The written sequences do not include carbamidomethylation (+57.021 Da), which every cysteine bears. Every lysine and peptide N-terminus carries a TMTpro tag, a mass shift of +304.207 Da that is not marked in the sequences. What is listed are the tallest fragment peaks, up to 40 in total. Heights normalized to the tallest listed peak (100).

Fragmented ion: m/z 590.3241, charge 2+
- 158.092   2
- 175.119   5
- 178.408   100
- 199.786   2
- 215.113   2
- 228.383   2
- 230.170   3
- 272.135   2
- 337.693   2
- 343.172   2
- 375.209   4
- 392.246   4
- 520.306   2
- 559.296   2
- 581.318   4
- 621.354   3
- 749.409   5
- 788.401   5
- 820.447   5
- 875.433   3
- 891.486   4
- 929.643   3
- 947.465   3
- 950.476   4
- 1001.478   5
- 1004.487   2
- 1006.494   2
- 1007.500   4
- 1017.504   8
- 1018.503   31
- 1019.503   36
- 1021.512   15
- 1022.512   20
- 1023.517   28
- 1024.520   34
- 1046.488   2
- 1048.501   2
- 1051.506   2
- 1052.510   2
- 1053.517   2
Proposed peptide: SGATAGAAGGR, 0.90
Chemical formula: C41[13C]7H83N15[15N]2O17; Calculated monoisotopic mass: 1178.6328 Da; Intensity explained: 13%; Cleavages seen: 7 of 10; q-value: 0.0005; Protein's organism: Homo sapiens; Order not fixed by the main ion series: G2-A3, A5-G6
Peak labels:
m/z 820.45: b7
m/z 175.12: y1
m/z 749.41: b6
m/z 788.40: y10
m/z 891.49: b8
m/z 392.25: b1
m/z 581.32: parent-H2O(2+)
m/z 621.35: b4
m/z 343.17: y4-NH3
m/z 559.30: y7
m/z 520.31: b3
m/z 272.14: y3-NH3
m/z 158.09: y1-NH3
m/z 215.11: y2-NH3

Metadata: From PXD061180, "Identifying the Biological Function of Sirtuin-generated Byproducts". This sample is of Homo sapiens origin. Sample conditions: strain: HCT116; material: cell lysate; extract: soluble fraction after 48-58 °C heat gradient; multiplexed treatments: water control, O-acetyl-ADP-ribose, ADP-ribose, nicotinamide, NAD, AMP (1 mM each). Protein cleavage by trypsin. The instrument in this experiment was Orbitrap Fusion Lumos; ions were fragmented by HCD.